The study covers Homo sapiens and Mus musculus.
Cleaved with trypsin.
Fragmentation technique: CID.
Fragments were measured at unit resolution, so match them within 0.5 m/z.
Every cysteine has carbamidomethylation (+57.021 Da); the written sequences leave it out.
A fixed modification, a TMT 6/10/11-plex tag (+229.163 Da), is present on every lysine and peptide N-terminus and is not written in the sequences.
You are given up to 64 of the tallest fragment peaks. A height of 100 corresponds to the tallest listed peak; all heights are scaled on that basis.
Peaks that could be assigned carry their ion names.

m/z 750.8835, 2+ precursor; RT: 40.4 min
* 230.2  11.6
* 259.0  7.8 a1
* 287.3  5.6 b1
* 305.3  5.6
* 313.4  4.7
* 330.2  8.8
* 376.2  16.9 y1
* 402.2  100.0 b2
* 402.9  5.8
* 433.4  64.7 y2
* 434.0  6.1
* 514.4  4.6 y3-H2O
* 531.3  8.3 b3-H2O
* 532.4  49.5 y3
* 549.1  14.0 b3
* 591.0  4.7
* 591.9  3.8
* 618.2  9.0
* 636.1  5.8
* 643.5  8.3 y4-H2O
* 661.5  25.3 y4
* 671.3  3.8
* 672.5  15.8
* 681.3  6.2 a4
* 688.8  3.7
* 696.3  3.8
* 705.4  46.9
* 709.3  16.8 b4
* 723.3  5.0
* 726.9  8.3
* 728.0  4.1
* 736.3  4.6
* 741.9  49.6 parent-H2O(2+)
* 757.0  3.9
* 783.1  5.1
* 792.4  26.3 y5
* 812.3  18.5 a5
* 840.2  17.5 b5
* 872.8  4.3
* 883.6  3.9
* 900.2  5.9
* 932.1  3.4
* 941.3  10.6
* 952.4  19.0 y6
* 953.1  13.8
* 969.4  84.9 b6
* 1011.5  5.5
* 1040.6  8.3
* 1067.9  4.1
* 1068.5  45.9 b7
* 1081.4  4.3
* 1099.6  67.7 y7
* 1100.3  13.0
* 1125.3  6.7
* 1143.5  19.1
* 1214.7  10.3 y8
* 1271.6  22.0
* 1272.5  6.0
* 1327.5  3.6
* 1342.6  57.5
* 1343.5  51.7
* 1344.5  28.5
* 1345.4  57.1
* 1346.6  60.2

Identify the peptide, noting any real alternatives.
GDFCMEVGK (very strong, 99%)

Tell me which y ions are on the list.
y1, y2, y3, y4, y5, y6, y7 and y8.

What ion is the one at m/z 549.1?
Peak at m/z 549.1, assigned b3: the first 3 residues (GDF), charge 1+.